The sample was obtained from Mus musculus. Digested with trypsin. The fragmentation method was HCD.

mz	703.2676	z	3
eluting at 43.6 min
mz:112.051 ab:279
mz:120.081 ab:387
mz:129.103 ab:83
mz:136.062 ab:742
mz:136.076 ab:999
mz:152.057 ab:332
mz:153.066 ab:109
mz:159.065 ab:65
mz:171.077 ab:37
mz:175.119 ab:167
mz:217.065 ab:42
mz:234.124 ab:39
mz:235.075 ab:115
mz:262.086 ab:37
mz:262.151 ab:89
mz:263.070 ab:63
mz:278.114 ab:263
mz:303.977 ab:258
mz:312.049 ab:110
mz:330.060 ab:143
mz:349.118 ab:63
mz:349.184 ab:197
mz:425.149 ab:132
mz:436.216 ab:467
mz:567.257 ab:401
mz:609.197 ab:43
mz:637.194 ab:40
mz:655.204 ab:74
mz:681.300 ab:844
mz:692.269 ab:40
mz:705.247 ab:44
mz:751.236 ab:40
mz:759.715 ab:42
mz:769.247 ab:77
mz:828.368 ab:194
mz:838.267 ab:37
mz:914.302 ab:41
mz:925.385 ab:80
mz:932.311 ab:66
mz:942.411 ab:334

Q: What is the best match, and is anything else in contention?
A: GGYM[Oxidation]DDGGYSM[Oxidation]NFNMSSSR (99%)

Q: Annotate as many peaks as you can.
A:
Y immonium 136.08
y6 681.30
y4 436.22
y5 567.26
F immonium 120.08
y8 942.41
b3 278.11
y3 349.18
y7 828.37
y1 175.12
b4 425.15
internal SM[Oxidation] 235.08
y2 262.15
y8-17 925.39
b8 769.25
b6 655.20
b9 932.31
internal M[Oxidation]D 263.07
internal SM[Oxidation]N 349.12
b8-64 705.25
internal SM[Oxidation]-18 217.07
b9-18 914.30
b6-18 637.19
b8-18 751.24
internal M[Oxidation]N 262.09

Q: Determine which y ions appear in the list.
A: y1, y2, y3, y4, y5, y6, y7 and y8.

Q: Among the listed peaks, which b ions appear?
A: b3, b4, b6, b8 and b9.

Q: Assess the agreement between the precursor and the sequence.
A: The error is +4.4 ppm, given a calculated m/z of 703.2645.